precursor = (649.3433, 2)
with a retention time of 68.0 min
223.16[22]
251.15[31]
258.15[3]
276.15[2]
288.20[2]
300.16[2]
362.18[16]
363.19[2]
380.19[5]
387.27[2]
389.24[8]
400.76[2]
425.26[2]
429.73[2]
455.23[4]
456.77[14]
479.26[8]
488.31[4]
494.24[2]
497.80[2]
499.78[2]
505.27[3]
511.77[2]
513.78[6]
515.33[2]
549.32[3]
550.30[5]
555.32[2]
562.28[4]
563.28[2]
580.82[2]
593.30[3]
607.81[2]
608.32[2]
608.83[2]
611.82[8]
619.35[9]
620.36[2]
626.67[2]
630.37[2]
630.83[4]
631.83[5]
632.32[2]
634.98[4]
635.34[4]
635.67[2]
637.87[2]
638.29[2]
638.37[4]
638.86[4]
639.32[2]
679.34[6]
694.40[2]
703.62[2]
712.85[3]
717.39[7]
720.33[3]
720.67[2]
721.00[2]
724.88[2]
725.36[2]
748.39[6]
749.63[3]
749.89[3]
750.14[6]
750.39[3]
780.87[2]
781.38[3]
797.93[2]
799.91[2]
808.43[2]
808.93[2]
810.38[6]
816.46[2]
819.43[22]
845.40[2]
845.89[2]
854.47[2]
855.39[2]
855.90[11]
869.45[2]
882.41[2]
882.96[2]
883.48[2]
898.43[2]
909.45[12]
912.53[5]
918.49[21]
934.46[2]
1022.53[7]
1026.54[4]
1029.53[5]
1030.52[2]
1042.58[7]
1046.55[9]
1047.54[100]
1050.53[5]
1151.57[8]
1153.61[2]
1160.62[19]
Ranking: {"HIQ[+0.9840]VAEMVLEK": "99%"}
PTMs: deamidation on Q3; Chemical formula: C57H96N14O18S; Mass error: -2.1 ppm; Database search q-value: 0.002; Residues the ladder does not order: none
Interpreted peaks:
223.16 → a2+
251.15 → b2+
258.15 → y2-H2O+
276.15 → y2+
300.16 → Q[+0.9840]VA internal
362.18 → b3-H2O+
380.19 → b3+
389.24 → y3+
455.23 → b8++
479.26 → b4+
488.31 → y4+
511.77 → b9++
550.30 → b5+
580.82 → y10++
619.35 → y5+
679.34 → b6+
748.39 → y6+
810.38 → b7+
819.43 → y7+
909.45 → b8+
918.49 → y8+
1022.53 → b9+
1029.53 → y9-H2O+
1030.52 → y9-NH3+
1047.54 → y9+
1151.57 → b10+
1160.62 → y10+

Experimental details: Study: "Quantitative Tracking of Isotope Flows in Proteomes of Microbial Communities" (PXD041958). The sample: organism: acid mine drainage microbial community; material: biofilm; time: time point 0; setting: laboratory bioreactor, 40 °C, aerobic. The proteins had been digested by trypsin. MS/MS on LTQ Orbitrap Velos, fragmentation by CID.